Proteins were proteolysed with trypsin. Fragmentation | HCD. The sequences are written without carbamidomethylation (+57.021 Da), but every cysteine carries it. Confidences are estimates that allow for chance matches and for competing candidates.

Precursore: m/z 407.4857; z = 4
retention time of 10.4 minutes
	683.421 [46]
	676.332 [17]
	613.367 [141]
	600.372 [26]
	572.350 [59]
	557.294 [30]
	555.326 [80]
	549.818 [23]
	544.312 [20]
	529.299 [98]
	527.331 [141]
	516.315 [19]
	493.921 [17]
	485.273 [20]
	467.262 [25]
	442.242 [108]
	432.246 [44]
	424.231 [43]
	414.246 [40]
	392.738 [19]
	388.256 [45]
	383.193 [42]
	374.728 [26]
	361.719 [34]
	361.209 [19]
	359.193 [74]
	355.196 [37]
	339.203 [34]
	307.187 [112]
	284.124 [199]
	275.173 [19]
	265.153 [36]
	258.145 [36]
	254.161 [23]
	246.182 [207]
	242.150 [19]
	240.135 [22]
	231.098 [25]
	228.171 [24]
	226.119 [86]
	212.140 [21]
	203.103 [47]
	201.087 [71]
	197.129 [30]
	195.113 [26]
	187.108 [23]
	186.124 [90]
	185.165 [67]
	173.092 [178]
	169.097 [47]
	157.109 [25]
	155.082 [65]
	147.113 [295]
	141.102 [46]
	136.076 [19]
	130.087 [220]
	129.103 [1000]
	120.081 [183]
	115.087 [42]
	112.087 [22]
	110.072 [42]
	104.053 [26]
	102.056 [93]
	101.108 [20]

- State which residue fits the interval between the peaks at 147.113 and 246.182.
  Gap: 99.069 | Match: valine (V) | Residue mass: 99.068

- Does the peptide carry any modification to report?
  No modification to report.

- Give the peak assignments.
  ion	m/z
y1 +K	147.113
y2 +V	246.182
y3 +D	361.209
y4 +A	432.246
y5 +P	529.299
y5(2+)	265.153
b2 +RP	254.161
b4 +TS	442.242
b5 +I	555.326
b6 +K	683.421
b7(2+) +T	392.738
b10(2+) +EGK	549.818
y1-H2O	129.103
y1-NH3	130.087
y2-H2O	228.171
b4-H2O	424.231
a4	414.246
a5	527.331
int PAD	284.124
int KTE	359.193
int PADV	383.193
immonium K	101.108
immonium E	102.056
immonium R-NH3	112.087

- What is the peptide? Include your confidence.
    RPTSIKTEGKPADVK | 99%

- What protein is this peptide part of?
  Microtubule-associated protein 4 (Map4, P27546), residues 806 to 820.

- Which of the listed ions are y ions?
  y1, y2, y3, y4 and y5.

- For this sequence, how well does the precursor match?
  With a calculated m/z of 407.4848, the error comes to +2.2 ppm.